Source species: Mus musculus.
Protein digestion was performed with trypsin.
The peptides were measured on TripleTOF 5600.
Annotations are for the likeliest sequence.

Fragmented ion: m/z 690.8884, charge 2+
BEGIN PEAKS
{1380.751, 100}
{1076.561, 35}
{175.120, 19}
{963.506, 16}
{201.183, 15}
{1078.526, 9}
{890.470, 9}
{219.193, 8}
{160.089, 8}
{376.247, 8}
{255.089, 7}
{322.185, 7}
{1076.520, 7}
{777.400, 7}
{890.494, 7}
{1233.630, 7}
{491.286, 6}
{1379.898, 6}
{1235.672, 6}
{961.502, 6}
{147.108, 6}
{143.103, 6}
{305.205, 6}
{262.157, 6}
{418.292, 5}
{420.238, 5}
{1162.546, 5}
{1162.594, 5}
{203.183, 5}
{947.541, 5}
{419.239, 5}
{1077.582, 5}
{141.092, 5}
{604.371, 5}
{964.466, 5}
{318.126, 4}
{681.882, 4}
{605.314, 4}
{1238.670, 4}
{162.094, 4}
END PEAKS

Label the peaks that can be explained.
175.120 -> y_1, 777.400 -> y_6, 890.470 -> y_7, 491.286 -> b_1, 604.371 -> b_2, 947.541 -> b_5, 318.126 -> y_2-NH3, 681.882 -> precursor-H2O(2+), 1380.751 -> precursor

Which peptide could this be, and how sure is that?
[+304.2054]-WLTLEVC[+57.0215]R [probable, 90%]